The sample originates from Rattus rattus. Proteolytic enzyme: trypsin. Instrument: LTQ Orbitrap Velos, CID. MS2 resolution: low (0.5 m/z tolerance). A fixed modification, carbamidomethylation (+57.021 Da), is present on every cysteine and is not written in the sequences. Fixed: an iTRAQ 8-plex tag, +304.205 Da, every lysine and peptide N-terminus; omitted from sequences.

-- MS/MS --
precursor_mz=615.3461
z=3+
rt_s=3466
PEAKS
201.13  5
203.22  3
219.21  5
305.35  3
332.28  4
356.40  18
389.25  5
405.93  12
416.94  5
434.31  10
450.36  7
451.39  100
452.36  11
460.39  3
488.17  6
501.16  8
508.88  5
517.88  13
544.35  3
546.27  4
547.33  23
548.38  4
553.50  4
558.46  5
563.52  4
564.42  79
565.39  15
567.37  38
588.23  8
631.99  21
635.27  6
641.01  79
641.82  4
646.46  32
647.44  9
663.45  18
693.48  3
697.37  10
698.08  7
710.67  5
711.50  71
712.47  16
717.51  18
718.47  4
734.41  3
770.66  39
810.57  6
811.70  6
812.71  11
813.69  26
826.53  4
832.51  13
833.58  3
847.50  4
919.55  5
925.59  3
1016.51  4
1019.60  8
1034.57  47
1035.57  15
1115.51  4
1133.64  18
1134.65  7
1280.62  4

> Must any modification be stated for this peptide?
Yes. To report: oxidation on M9.

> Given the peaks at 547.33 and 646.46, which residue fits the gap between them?
Gap 99.13: valine (V), residue mass 99.07.

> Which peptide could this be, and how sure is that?
EIVADSDVM(ox)LK (prob. 99%)

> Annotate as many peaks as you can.
y1+ +K (451.39), y2+ +L (564.42), y3+ +M(ox) (711.50), y3++ (356.40), y4+ +V (810.57), y4++ (405.93), y5+ +D (925.59), b1+ +E (434.31), b2+ +I (547.33), b3+ +V (646.46), b4+ +A (717.51), b5+ +D (832.51), b5++ (416.94), b6+ +S (919.55), b6++ (460.39), b7+ +D (1034.57), b7++ (517.88), b8+ +V (1133.64), b8++ (567.37), b9+ +M(ox) (1280.62), b9++ (641.01), b10++ +L (697.37), y3-H2O+ (693.48), b7-H2O++ (508.88), b8-H2O++ (558.46), b9-H2O++ (631.99), y1+ isotope (452.36), b2+ isotope (548.38), y2+ isotope (565.39), b3+ isotope (647.44), y3+ isotope (712.47), b4+ isotope (718.47), b5+ isotope (833.58), b7+ isotope (1035.57), b8+ isotope (1134.65)

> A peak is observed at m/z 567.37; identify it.
m/z 567.37 = b8++; the first 8 residues (EIVADSDV), charge 2+.

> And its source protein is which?
5'-nucleotidase (Nt5c3a, A6K120, Rattus norvegicus), residues 167 to 177.

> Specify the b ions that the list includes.
b1, b2, b3, b4, b5, b6, b7, b8, b9 and b10.